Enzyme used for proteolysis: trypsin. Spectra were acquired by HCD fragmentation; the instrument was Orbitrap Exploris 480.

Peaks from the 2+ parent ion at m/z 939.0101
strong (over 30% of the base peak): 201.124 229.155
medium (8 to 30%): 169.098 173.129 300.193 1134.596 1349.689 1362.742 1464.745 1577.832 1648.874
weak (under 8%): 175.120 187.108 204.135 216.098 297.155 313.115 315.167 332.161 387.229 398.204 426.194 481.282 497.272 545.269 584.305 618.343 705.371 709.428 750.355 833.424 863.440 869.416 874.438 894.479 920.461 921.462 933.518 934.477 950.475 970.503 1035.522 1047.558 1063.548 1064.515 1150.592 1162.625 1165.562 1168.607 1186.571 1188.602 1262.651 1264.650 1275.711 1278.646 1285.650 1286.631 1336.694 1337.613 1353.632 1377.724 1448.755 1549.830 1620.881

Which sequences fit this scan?
TVVSQSLTQSHPAQIAPL [confident]

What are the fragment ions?
229.155 y2
709.428 y7
933.518 y9
1162.625 y11
1275.711 y12
1362.742 y13
201.124 b2
300.193 b3
387.229 b4
1168.607 b11
1336.694 b13
1464.745 b14
1577.832 b15
1648.874 b16
497.272 b5-H2O
584.305 b6-H2O
1150.592 b11-H2O
173.129 a2
1549.830 a15
1620.881 a16
169.098 int PA
187.108 int VS
216.098 int SQ
297.155 int PAQ
315.167 int VSQ
481.282 int PAQIA

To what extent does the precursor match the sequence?
Calculated m/z: 939.0100; error: +0.1 ppm.